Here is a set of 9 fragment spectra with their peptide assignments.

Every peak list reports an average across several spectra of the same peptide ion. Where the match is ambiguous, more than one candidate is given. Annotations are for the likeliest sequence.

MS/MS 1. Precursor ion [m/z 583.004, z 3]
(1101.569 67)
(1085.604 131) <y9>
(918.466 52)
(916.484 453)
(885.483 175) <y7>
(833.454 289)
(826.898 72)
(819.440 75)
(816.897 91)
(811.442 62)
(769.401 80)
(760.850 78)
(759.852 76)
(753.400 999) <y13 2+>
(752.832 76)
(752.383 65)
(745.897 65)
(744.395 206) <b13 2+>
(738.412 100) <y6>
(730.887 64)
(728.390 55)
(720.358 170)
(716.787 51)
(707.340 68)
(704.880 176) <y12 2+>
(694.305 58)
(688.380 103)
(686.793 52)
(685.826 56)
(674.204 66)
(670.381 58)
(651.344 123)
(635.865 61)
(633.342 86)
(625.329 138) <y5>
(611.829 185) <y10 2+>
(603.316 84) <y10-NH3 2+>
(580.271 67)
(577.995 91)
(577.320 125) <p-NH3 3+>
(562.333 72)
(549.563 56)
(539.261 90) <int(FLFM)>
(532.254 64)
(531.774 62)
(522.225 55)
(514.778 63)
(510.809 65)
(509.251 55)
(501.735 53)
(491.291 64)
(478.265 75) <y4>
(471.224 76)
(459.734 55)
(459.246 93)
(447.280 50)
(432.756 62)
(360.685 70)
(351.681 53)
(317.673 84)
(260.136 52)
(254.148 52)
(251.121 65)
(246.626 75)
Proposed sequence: KIPSVHSIFLFMSIK [0.99]
PTMs: none
Calculated monoisotopic mass: 1745.9902 Da

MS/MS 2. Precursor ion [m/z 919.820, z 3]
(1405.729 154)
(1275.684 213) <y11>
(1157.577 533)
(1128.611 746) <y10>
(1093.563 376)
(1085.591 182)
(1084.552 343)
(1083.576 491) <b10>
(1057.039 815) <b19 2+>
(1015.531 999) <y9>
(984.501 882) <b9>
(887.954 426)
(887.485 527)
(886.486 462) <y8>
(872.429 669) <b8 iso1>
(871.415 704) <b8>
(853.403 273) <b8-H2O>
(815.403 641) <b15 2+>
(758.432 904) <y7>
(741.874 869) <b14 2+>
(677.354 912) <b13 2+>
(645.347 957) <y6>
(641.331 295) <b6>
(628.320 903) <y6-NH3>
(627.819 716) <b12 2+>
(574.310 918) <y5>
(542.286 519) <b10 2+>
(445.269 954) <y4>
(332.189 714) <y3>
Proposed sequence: HVIYGATEIVNGVEFIEQLAELGQK [0.99]
PTMs: none
Calculated monoisotopic mass: 2756.4385 Da

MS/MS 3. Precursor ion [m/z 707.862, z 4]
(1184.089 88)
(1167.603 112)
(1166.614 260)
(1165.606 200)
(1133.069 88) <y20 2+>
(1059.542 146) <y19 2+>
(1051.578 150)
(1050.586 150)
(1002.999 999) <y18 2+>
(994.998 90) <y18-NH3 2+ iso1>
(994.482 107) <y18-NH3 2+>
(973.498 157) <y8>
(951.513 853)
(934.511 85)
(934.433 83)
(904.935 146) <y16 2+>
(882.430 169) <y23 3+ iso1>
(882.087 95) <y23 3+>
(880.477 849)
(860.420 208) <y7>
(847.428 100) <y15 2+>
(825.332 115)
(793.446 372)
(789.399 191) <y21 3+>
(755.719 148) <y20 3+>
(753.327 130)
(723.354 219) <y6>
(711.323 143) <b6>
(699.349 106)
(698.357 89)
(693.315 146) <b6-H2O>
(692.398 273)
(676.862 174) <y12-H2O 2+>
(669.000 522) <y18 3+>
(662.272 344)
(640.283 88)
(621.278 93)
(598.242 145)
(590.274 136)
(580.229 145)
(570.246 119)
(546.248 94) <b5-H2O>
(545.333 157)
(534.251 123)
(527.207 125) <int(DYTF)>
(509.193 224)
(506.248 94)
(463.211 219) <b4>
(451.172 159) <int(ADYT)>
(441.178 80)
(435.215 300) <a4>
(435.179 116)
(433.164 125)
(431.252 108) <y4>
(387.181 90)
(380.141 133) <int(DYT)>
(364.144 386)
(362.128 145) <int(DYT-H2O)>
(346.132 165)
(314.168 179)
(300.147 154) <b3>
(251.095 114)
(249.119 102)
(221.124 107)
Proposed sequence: IADYTFIPVDHGEGLQVLHYEVGQK [0.99]
PTMs: none
Calculated monoisotopic mass: 2827.4181 Da

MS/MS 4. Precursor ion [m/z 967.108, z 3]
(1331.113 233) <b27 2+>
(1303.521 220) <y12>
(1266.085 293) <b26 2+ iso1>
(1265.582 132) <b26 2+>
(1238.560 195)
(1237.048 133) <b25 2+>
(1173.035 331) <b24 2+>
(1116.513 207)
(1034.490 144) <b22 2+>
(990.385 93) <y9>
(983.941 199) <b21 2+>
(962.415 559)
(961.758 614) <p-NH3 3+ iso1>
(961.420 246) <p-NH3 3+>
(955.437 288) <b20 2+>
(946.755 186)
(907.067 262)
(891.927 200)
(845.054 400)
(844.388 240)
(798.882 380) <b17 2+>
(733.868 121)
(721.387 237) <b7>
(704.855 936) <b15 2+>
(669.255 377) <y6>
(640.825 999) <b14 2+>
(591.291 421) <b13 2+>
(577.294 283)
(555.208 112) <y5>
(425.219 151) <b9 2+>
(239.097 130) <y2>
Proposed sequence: KDALGHVGASSSAVQGMGQQGTYNQGMGY [0.99]
PTMs: none
Calculated monoisotopic mass: 2898.3025 Da

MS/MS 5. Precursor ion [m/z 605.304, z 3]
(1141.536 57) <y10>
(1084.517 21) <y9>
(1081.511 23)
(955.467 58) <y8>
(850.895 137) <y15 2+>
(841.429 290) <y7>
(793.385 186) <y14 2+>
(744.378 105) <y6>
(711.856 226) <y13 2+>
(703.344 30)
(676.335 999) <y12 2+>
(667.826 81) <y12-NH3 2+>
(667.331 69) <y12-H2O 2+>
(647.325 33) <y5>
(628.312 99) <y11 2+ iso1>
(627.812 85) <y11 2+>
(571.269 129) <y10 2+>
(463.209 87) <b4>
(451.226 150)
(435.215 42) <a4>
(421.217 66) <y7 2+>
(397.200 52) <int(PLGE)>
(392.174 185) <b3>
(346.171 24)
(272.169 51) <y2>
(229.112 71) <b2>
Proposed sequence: IDYAPLGENPPHTHPR [0.99]
PTMs: none
Calculated monoisotopic mass: 1812.8907 Da

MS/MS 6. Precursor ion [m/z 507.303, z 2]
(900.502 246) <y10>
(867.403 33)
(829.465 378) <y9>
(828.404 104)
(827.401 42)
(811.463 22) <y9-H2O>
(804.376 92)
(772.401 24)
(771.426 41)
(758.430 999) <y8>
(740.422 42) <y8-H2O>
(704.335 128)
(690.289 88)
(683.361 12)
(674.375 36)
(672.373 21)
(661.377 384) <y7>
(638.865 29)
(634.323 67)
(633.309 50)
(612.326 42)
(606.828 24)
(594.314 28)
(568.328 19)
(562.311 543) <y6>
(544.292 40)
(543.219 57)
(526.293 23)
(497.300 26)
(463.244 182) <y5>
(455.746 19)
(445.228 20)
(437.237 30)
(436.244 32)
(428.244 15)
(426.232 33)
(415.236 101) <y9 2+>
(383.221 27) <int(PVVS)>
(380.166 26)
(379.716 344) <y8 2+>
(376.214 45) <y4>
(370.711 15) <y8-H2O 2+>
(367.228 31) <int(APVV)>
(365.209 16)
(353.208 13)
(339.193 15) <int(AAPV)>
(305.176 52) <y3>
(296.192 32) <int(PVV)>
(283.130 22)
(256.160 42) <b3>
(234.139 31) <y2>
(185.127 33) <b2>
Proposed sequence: LAAPVVSAASK [0.99]
PTMs: none
Calculated monoisotopic mass: 1012.5917 Da

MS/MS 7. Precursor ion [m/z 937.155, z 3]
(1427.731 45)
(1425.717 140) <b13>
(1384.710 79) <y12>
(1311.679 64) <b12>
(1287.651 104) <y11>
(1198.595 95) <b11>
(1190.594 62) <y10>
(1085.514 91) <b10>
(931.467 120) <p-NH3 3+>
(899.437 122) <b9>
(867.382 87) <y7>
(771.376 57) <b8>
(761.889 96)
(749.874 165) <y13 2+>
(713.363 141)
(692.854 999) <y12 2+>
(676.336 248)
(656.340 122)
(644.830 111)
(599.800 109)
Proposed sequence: LGAEASLEQWLLNPPPLLSSENQFR [0.90]
PTMs: none
Calculated monoisotopic mass: 2808.4446 Da

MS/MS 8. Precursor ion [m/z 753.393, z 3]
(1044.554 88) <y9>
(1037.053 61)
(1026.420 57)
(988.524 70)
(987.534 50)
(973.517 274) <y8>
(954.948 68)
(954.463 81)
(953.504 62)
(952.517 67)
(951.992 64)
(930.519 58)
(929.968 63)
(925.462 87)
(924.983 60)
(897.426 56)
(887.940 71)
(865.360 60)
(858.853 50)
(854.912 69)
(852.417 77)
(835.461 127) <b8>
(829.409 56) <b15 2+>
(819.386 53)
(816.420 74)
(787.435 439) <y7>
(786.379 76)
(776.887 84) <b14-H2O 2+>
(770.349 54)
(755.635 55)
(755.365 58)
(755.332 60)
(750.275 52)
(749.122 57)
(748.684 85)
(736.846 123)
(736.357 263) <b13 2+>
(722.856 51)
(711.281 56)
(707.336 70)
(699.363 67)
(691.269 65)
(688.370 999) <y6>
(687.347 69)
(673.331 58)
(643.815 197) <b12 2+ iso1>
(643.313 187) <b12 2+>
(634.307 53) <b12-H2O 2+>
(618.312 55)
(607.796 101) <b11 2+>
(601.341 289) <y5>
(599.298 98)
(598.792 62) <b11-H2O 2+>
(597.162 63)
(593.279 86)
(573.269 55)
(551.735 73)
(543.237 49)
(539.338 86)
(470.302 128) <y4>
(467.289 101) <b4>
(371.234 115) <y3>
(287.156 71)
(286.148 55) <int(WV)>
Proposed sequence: KPQLPPSSYDTAWVSMVPVR [0.90]
PTMs: none
Calculated monoisotopic mass: 2257.1565 Da

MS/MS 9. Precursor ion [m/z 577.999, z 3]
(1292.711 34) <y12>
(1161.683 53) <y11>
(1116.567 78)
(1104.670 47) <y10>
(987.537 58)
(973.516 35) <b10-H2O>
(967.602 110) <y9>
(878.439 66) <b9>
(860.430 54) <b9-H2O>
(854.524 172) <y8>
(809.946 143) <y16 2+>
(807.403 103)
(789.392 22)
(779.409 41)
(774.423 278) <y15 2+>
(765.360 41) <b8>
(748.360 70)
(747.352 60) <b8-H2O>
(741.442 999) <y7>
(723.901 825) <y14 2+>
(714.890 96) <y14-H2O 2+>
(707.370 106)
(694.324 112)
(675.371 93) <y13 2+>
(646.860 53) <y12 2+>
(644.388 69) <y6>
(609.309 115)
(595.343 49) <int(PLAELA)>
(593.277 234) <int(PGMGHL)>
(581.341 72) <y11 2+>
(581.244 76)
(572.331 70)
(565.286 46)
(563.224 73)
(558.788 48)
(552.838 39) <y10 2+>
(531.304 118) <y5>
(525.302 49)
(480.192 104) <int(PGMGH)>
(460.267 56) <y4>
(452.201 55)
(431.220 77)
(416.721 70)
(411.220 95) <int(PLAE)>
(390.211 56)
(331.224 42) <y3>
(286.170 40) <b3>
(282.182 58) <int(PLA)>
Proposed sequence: LATPGMGHLIPLAELAK [0.99]
PTMs: none
Calculated monoisotopic mass: 1730.9753 Da

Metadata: Sample organism: Zea mays. The fragmentation method was CID.